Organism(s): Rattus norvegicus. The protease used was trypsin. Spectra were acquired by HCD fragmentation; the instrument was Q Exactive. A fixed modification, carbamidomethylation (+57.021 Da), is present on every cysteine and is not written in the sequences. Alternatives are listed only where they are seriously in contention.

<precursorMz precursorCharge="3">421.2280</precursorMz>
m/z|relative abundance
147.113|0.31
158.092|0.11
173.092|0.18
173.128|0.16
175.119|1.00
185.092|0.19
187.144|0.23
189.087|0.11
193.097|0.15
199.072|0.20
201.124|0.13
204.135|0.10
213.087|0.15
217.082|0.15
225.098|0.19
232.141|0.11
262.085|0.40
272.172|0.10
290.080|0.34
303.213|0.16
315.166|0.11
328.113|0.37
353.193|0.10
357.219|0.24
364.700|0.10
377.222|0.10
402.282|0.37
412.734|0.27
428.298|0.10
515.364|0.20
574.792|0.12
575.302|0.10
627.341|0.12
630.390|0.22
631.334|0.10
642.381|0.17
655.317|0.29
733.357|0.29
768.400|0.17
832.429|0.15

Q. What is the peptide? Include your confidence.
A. LGVSHLGEHQGK
Confidence: firm
Alternatives: -

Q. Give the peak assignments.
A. y1 at 147.11; y6 at 655.32; b4 at 357.22; y7 at 768.40; y11 2+ at 574.79; y3-NH3 at 315.17; y2 at 204.14; prec 2+ at 631.33

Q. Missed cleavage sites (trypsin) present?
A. Missed sites: 0.

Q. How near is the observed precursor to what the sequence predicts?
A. Referenced to the computed m/z of 421.2264, the error is +3.7 ppm.

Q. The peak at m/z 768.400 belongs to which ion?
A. The identity of the m/z 768.400 peak is y7: the last 7 residues (LGEHQGK), charge 1+.

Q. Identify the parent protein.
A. Elongin-A (Eloa, Q63187), residues 221 to 232.